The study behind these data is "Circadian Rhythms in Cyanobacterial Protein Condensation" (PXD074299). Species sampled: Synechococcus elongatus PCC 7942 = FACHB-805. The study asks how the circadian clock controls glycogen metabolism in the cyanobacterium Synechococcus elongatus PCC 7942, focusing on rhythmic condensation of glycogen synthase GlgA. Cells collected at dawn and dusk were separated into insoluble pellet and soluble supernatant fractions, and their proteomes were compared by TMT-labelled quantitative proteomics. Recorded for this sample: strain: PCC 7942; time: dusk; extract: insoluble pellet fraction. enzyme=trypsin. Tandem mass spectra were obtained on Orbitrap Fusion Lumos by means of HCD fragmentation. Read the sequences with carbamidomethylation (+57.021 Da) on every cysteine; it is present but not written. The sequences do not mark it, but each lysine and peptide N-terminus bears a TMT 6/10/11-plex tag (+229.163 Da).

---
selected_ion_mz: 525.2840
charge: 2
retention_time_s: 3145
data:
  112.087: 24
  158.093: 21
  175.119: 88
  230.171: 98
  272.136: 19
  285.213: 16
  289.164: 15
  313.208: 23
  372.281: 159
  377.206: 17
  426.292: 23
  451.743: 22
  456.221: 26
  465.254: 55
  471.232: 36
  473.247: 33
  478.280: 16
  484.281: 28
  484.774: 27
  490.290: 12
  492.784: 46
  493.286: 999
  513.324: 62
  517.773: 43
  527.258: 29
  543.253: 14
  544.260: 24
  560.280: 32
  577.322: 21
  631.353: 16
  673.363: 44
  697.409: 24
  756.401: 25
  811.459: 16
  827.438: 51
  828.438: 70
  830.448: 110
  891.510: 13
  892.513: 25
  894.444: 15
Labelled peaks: 175.12 -> y1 +R | 289.16 -> y2 +N | 473.25 -> y4 +PS | 560.28 -> y5 +S | 673.36 -> y6 +I | 377.21 -> b1 +M[+15.9949] | 490.29 -> b2 +I | 577.32 -> b3 +S | 158.09 -> y1-17 | 272.14 -> y2-17 | 456.22 -> y4-17 | 543.25 -> y5-17 | 426.29 -> b2-64 | 513.32 -> b3-64 | 697.41 -> b5-64 | 811.46 -> b6-64 | 493.29 -> precursor-64^2 | 112.09 -> immonium R-17 | 230.17 -> whole tag
Match: M[+15.9949]ISPSNR (90%)
Calculated mass: 1048.5538 Da
Precursor error: -0.4 ppm
Matched intensity: 65%
Source protein: Geranylgeranyl reductase (Synpcc7942_0385, Q31RA2)
Precursor neutral mass: 1048.553 Da